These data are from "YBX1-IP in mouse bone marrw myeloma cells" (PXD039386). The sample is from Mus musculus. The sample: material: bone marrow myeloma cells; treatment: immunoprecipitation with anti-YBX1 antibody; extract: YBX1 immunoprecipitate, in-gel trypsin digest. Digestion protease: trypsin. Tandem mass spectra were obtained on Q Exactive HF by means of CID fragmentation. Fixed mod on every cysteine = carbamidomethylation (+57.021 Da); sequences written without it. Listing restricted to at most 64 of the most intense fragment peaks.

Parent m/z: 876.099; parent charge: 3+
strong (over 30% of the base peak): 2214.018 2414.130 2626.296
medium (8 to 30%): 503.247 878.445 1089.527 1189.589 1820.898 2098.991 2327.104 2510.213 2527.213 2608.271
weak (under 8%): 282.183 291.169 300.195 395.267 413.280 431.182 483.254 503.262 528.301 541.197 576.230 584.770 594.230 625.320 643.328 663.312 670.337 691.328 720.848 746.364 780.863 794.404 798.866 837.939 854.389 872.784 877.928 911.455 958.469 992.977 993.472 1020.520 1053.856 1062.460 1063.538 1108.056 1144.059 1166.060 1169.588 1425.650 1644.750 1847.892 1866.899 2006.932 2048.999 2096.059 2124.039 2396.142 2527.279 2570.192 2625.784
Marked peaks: 282.183 (b3-H2O) | 291.169 (y3) | 300.195 (b3) | 395.267 (b4-H2O) | 413.280 (b4) | 503.247 (y5) | 528.301 (b5) | 541.197 (int DDYF) | 625.320 (b6-H2O) | 643.328 (b6) | 746.364 (y7) | 780.863 (y14^2) | 1820.898 (y16) | 2096.059 (a18) | 2098.991 (y18) | 2124.039 (b18) | 2214.018 (y19) | 2327.104 (y20) | 2396.142 (y21-H2O) | 2414.130 (y21) | 2510.213 (y22-NH3) | 2527.213 (y22) | 2626.296 (parent)
Leading candidate: VLSLDDYFIAEVEKEEKDPDSGK (99%)
Molecular formula: C116H180N26O43; Calculated monoisotopic mass: 2625.2698 Da; Share of listed intensity explained: 69%; Cleavages seen: 11 of 22; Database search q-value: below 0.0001; Protein's organism: Mus musculus